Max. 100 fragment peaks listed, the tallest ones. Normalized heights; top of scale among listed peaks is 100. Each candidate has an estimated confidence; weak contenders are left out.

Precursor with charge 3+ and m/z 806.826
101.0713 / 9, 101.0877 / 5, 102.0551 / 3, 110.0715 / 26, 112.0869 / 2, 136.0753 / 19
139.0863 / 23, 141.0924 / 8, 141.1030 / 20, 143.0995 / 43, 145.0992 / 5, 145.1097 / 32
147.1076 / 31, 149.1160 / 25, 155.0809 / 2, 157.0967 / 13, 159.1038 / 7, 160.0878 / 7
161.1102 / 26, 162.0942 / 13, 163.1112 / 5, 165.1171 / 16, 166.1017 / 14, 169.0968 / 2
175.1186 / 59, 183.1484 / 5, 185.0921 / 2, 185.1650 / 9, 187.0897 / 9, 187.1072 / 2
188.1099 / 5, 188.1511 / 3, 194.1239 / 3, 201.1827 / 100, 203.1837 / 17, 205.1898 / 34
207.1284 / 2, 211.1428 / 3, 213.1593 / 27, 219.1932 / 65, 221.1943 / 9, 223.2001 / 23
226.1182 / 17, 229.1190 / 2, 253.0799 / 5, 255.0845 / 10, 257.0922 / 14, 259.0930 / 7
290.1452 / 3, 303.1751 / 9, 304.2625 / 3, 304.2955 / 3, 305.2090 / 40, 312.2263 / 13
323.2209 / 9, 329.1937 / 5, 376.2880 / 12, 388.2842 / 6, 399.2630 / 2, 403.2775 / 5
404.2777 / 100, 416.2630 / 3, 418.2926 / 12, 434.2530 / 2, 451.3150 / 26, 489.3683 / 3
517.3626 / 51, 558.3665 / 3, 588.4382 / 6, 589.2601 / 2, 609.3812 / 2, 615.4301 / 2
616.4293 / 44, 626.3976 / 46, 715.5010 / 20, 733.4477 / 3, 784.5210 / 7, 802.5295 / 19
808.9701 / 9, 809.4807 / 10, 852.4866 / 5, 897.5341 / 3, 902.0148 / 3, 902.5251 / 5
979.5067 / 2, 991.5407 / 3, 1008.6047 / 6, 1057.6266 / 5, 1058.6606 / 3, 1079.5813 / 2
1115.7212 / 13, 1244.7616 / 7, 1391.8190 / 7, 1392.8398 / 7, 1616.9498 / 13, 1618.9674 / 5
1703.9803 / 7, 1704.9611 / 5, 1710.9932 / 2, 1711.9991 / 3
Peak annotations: 175.1186 is y1, 303.1751 is y2, 416.2630 is y3, 626.3976 is y5, 1115.7212 is y7, 558.3665 is y7++, 1244.7616 is y8, 1391.8190 is y9, 1616.9498 is y11, 808.9701 is y11++, 1703.9803 is y12, 852.4866 is y12++, 902.0148 is y13++, 404.2777 is b1, 517.3626 is b2, 616.4293 is b3, 715.5010 is b4, 802.5295 is b5, 1058.6606 is b14++, 609.3812 is y5-NH3, 784.5210 is b5-H2O, 376.2880 is a1, 489.3683 is a2, 588.4382 is a3, 312.2263 is LVV internal, 101.0713 is immonium Q, 102.0551 is immonium E, 112.0869 is immonium R-NH3
Top candidate: [+304.2054]-VLVVSPQFEGK[+304.2054]PLLQR
Est. probability: 0.99
Bond coverage: 12 of 15
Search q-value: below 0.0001
Order not fixed by the main ion series: P6-Q7, G10-K11, P12-L13

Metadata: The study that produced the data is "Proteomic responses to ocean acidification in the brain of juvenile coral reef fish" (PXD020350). Organism: Acanthochromis polyacanthus. The sample: material: whole brain; time: juvenile, 5 weeks old; extract: protein, tryptic peptides, SCX fractionated; mixed channels: control and elevated CO2 (short-term, long-term, inter-generational) for sensitive and tolerant parental phenotypes. Cleavage enzyme: trypsin. Acquisition was done on Q Exactive HF.